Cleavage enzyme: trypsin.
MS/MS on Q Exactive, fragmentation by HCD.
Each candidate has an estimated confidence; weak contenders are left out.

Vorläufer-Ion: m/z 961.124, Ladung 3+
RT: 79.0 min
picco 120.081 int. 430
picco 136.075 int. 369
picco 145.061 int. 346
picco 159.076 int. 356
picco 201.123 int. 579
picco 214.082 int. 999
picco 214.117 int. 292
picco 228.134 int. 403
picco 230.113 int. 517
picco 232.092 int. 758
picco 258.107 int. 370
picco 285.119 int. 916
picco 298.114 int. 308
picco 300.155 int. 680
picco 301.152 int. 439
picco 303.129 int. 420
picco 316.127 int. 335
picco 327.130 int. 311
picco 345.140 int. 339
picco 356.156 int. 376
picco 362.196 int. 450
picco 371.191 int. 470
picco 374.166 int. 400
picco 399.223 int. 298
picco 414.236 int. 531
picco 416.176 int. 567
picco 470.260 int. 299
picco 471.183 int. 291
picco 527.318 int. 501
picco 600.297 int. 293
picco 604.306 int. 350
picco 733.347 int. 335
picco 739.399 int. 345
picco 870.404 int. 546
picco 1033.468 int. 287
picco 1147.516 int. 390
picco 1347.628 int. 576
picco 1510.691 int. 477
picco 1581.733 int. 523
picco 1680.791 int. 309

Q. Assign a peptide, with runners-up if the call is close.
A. SGSAADTQAIADIVAYSLNYHENQTNK
Reliability: 99%

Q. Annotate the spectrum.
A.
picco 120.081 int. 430 ?
picco 136.075 int. 369 imm(Y)
picco 145.061 int. 346 b2
picco 159.076 int. 356 int(SA)
picco 201.123 int. 579 int(SL)
picco 214.082 int. 999 b3-H2O
picco 214.117 int. 292 ?
picco 228.134 int. 403 int(LN)
picco 230.113 int. 517 int(TQ)
picco 232.092 int. 758 b3
picco 258.107 int. 370 int(AAD)
picco 285.119 int. 916 b4-H2O
picco 298.114 int. 308 ?
picco 300.155 int. 680 int(IAD)
picco 301.152 int. 439 int(TQA)
picco 303.129 int. 420 b4
picco 316.127 int. 335 ?
picco 327.130 int. 311 int(DTQ-H2O)
picco 345.140 int. 339 int(DTQ)
picco 356.156 int. 376 b5-H2O
picco 362.196 int. 450 ?
picco 371.191 int. 470 int(AIAD)
picco 374.166 int. 400 b5
picco 399.223 int. 298 int(ADIV)
picco 414.236 int. 531 int(TQAI)
picco 416.176 int. 567 int(ADTQ)
picco 470.260 int. 299 ?
picco 471.183 int. 291 b6-H2O
picco 527.318 int. 501 ?
picco 600.297 int. 293 ?
picco 604.306 int. 350 y5
picco 733.347 int. 335 y6
picco 739.399 int. 345 ?
picco 870.404 int. 546 y7
picco 1033.468 int. 287 y8
picco 1147.516 int. 390 y9
picco 1347.628 int. 576 y11
picco 1510.691 int. 477 y12
picco 1581.733 int. 523 y13
picco 1680.791 int. 309 y14

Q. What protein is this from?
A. Proteasome subunit beta (Prosbeta1, Q95SA6), residues 61 to 87.

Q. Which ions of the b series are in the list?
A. b2, b3, b4 and b5.